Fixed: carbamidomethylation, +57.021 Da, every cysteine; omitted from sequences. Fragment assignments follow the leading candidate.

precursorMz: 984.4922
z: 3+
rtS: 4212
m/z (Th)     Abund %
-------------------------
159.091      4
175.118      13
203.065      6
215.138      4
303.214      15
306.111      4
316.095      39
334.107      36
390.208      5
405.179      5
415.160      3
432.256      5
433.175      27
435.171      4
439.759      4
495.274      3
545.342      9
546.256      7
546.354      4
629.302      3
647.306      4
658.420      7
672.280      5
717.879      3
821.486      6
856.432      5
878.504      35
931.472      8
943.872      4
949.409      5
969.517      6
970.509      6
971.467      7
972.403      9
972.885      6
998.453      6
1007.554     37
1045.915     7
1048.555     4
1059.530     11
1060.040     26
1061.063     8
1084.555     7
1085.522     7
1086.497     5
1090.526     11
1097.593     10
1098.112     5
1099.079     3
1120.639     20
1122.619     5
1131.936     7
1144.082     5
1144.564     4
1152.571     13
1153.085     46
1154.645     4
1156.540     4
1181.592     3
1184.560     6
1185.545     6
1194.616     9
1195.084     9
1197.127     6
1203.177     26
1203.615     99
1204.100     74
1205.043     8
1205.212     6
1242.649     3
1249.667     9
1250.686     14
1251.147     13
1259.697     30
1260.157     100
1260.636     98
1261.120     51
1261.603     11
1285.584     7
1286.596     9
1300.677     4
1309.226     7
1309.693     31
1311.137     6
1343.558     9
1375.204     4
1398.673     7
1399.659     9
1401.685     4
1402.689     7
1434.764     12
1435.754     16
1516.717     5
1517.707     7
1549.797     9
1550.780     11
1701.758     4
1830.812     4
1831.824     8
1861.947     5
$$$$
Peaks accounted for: nothing assigned
Top hit: unknown

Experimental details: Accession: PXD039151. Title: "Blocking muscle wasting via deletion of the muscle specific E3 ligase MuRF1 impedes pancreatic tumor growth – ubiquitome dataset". This one is from Mus musculus. The protease used was trypsin. The peptide ions were fragmented by HCD; the mass spectrometer was Orbitrap Fusion Lumos.